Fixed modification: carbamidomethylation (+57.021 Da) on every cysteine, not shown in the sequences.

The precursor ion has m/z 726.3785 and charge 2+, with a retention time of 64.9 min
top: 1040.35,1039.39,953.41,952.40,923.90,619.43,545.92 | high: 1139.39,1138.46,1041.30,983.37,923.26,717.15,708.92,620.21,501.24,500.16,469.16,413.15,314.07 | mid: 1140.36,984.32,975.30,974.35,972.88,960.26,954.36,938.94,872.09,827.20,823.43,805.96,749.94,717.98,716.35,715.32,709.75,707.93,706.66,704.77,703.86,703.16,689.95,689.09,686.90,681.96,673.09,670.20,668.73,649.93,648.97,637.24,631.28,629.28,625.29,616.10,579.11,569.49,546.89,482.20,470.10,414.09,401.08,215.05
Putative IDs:
1) DVVVSPETGVFFR | confident
Monoisotopic mass: 1450.7456 Da
Error: -2.2 ppm
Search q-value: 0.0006
Order not shown by the fragments: P6-T8, G9-V10, F11-R13
Fragment matches: 215.05 = b2+, 314.07 = b3+, 413.15 = b4+, 414.09 = b4+ isotope, 469.16 = y3+, 470.10 = y3+ isotope, 482.20 = b5-H2O+, 500.16 = b5+, 501.24 = b5+ isotope, 579.11 = b6-H2O+, 619.43 = y11++, 625.29 = y5+, 668.73 = y12++, 717.15 = p-H2O++, 827.20 = b8+, 952.40 = y8+, 953.41 = y8+ isotope, 983.37 = b10+, 984.32 = b10+ isotope, 1039.39 = y9+, 1040.35 = y9+ isotope, 1138.46 = y10+

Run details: Cleavage enzyme: trypsin. Which fragmentation method? CID. MS2 resolution: low (0.5 m/z tolerance).